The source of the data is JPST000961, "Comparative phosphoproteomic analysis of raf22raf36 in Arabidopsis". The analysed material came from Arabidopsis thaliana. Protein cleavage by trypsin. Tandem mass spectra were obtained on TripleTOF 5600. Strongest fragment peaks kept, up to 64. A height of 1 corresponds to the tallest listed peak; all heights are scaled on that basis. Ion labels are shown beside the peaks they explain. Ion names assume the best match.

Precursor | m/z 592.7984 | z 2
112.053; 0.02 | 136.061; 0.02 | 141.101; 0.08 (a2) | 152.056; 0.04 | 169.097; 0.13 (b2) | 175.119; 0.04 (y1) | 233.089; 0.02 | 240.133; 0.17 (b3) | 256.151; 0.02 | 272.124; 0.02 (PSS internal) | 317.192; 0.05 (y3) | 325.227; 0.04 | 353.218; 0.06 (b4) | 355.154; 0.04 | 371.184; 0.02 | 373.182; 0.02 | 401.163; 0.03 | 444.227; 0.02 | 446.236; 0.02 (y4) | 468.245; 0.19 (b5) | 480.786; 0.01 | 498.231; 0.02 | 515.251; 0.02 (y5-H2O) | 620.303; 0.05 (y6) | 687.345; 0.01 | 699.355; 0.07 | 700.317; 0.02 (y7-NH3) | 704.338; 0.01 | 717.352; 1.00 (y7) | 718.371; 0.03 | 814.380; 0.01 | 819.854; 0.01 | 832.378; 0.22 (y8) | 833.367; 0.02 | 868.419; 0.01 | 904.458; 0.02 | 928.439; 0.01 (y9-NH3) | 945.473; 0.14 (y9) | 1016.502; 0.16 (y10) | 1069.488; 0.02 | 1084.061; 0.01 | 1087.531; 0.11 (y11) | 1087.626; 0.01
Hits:
- PAALDPSSEAAR: 99%
PTMs: none; Calculated monoisotopic mass: 1183.5833 Da; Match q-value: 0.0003; Order not shown by the fragments: none